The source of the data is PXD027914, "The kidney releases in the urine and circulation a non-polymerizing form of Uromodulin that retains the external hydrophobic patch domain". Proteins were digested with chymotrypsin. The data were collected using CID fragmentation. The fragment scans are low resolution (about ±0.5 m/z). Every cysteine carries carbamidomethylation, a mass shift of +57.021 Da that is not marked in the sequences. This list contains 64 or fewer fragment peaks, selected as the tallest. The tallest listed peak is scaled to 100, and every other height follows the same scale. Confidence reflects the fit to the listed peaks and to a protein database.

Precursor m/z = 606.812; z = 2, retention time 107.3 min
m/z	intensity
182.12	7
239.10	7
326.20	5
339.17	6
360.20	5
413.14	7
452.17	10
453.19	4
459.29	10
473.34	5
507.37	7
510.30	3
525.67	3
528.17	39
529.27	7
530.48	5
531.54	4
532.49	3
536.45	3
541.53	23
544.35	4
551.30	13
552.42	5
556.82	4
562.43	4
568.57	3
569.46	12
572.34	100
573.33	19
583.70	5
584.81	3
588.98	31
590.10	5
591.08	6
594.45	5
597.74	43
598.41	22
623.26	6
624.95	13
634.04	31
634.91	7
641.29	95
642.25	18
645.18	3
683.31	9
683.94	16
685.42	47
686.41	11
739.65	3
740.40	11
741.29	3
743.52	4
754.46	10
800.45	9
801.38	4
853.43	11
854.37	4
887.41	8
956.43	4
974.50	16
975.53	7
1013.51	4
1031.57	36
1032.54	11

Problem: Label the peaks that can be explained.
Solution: 182.12: y1; 239.10: y2; 326.20: y3; 413.14: y4; 528.17: y5; 641.29: y6; 740.40: y7; 853.43: y8; 360.20: b3; 473.34: b4; 572.34: b5; 685.42: b6; 800.45: b7; 887.41: b8; 974.50: b9; 1031.57: b10; 623.26: y6-H2O; 956.43: b9-H2O; 1013.51: b10-H2O; 544.35: a5; 597.74: precursor-H2O(2+); 529.27: y5 13C; 573.33: b5 13C; 642.25: y6 13C; 686.41: b6 13C; 741.29: y7 13C; 801.38: b7 13C; 854.37: y8 13C; 975.53: b9 13C; 1032.54: b10 13C

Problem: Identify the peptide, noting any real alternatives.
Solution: YPVLVIDSSGY
Assignment confidence: 99%
Lower-ranked matches: none

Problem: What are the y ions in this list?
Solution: y1, y2, y3, y4, y5, y6, y7 and y8.

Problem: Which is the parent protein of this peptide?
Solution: Polymeric immunoglobulin receptor (PIGR, P01833), residues 172 to 182.

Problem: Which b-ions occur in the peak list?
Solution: b3, b4, b5, b6, b7, b8, b9 and b10.

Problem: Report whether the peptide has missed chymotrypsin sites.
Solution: Number missed: 1, directly after L4.